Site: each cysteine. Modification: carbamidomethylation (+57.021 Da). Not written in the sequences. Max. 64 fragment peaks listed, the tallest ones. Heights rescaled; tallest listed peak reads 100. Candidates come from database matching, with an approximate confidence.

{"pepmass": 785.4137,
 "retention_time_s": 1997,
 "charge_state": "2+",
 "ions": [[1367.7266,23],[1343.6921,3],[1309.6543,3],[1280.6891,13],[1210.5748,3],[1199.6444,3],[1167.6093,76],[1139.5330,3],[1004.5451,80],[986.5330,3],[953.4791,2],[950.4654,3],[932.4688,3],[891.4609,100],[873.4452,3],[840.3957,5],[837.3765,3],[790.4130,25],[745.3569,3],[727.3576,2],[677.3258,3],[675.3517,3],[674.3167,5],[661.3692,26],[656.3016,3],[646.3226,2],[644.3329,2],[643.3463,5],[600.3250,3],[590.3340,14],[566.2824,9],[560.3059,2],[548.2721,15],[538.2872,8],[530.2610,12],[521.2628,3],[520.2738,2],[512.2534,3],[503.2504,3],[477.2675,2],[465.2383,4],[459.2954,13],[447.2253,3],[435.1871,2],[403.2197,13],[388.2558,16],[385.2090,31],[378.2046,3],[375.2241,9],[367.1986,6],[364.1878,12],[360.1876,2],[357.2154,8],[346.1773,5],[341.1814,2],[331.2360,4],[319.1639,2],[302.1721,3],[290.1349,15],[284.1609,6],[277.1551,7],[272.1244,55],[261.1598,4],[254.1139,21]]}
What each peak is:
  331.2360 y3+
  388.2558 y4+
  459.2954 y5+
  590.3340 y6+
  661.3692 y7+
  790.4130 y8+
  891.4609 y9+
  1004.5451 y10+
  1167.6093 y11+
  1280.6891 y12+
  1367.7266 y13+
  290.1349 b3+
  403.2197 b4+
  566.2824 b5+
  873.4452 y9-H2O+
  986.5330 y10-H2O+
  272.1244 b3-H2O+
  385.2090 b4-H2O+
  548.2721 b5-H2O+
  375.2241 a4+
  538.2872 a5+
  277.1551 internal LY
  284.1609 internal TSL-H2O
  302.1721 internal TSL
  346.1773 internal SLY-H2O
  364.1878 internal SLY
  378.2046 internal YIT
  465.2383 internal TSLY
  477.2675 internal SLYI
Assignment: TTSLYITEAMAGLAK, probability 0.99
Molecular formula: C69H116N16O23S; Calculated monoisotopic mass: 1568.8120 Da; Explained intensity: 81%; Cleavages seen: 11 of 14; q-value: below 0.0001; Protein: Rhs element Vgr family protein (MXAN_5573, Q1D0W1); Protein positions: 680-694; Species: Myxococcus xanthus; Observed mass: 1568.813 Da; Order not shown by the fragments: L13-K15

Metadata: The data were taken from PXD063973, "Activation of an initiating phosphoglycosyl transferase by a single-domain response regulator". The sample comes from Myxococcus xanthus DK 1622. Sample conditions: strain: DK1622 background; material: cells. The peptides result from digestion with trypsin. Instrument = Orbitrap Exploris 480; fragmentation = HCD.